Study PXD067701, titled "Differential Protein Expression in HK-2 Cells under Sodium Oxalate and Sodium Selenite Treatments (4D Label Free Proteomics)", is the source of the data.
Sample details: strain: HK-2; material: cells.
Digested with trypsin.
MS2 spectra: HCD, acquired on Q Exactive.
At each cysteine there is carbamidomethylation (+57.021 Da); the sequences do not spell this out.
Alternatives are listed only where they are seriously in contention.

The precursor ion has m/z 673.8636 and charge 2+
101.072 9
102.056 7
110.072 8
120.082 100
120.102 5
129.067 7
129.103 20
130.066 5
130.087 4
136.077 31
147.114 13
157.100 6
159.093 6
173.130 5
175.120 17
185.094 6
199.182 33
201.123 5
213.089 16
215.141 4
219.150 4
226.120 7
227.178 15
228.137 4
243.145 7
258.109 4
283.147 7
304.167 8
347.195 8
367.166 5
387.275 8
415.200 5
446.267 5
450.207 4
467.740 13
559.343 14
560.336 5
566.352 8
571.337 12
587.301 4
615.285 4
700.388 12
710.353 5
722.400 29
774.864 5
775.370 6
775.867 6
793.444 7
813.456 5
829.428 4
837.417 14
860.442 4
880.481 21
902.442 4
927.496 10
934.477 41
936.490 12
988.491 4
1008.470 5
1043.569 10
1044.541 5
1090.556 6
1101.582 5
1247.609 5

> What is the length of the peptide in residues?
12 residues in total.

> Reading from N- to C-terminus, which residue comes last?
Lysine, symbol K.

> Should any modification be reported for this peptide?
No modification to report.

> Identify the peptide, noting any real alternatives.
1) VGFYSAYLVAEK - high, 99%

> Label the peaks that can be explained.
147.114 (y1), 347.195 (y3), 446.267 (y4), 559.343 (y5), 722.400 (y6), 793.444 (y7), 880.481 (y8), 1247.609 (y11), 157.100 (b2), 304.167 (b3), 130.087 (y1-NH3), 587.301 (y10-NH3 2+), 129.103 (a2), 102.056 (imm. E), 120.082 (imm. F), 136.077 (imm. Y)

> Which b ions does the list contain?
b2 and b3.

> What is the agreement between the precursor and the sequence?
The deviation from the calculated m/z of 673.8532 is +15.5 ppm.